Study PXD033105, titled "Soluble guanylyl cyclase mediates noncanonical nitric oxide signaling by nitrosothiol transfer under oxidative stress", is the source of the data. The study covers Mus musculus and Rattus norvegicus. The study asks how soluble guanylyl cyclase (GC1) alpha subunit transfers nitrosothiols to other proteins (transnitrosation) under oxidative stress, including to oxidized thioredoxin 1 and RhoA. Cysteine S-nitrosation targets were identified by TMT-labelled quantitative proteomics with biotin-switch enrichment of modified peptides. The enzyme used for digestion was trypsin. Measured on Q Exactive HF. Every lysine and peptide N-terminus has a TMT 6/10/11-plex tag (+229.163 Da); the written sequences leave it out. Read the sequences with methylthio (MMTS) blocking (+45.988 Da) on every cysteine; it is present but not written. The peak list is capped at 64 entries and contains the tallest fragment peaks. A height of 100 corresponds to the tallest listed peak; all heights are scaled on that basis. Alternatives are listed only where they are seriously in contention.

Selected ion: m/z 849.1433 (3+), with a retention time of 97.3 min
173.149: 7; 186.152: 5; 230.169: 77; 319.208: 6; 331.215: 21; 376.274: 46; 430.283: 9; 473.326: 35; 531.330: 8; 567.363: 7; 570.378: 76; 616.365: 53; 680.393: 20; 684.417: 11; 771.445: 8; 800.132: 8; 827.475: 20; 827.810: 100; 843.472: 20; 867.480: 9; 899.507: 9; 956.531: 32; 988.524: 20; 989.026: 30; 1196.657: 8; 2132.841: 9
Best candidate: TVTVKEDQVM(ox)QQNPPK (99%)
Elemental formula: C102[13C]12H192N25[15N]3O34S
Calculated mass: 2544.4190 Da
Explained intensity: 82%
Neutral mass: 2544.408 Da
Residues the ladder does not order: V4-D7, V9-Q11
Labelled peaks:
230.169	intact tag
331.215	b1
376.274	y1
430.283	b2
473.326	y2
531.330	b3
570.378	y3
616.365	b7^2
680.393	b8^2
684.417	y4
827.810	p-64^3
843.472	p-17^3
867.480	b11^2
988.524	b13^2
989.026	b13^2 13C